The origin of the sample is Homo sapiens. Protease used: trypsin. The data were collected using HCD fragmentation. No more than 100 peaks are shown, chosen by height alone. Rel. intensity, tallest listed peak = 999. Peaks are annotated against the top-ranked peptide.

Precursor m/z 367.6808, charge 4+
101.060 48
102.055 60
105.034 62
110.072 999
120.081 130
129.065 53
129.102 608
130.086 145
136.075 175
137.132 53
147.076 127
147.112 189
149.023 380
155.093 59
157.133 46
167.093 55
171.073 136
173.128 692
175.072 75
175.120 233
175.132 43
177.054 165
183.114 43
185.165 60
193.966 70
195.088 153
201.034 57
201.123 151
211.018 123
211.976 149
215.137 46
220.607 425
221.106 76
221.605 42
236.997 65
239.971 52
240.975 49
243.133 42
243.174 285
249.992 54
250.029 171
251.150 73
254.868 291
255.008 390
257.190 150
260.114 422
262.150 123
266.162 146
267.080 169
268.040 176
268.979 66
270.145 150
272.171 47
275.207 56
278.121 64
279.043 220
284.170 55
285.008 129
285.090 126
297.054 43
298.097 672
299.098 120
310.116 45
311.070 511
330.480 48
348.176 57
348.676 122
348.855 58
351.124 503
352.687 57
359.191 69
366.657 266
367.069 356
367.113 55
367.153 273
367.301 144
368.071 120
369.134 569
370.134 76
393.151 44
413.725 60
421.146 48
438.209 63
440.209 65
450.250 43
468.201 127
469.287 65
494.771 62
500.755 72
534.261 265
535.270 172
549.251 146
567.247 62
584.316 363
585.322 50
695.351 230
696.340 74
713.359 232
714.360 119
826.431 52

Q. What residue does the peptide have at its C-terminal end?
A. Lysine, symbol K.

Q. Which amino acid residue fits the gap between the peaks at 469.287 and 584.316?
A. The observed gap, 115.029, agrees with the residue mass of asparagine (N) with deamidation, 115.027.

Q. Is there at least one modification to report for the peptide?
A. Yes, the peptide bears carbamidomethylation on C2 and deamidation on N9.

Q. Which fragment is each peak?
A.
102.055	Imm-E
110.072	Imm-H
129.102	y1-H2O
130.086	y1-NH3
147.112	y1
275.207	y2
278.121	b5++
298.097	b2
299.098	b2 M+1
310.116	int(N[Deamidated]GH)
348.176	y6-H2O++
351.124	b3-H2O
413.725	y7++
438.209	int(N[Deamidated]GHK)
440.209	a4
468.201	b4
469.287	y4
500.755	y9++
584.316	y5
585.322	y5 M+1
695.351	y6-H2O
696.340	y6-NH3
713.359	y6
714.360	y6 M+1
826.431	y7

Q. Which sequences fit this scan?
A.
  HC[Carbamidomethyl]AVSSIEN[Deamidated]GHKK, 0.99

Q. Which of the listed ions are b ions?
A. b2, b4 and b5.

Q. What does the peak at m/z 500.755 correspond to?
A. The peak at m/z 500.755 is the ion y9++, which here means the last 9 residues (SSIENGHKK), charge 2+.

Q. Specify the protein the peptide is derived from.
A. Dynein axonemal intermediate chain 3 (DNAI3, Q8IWG1), residues 468 to 480.

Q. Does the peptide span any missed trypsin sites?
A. 1, after K12.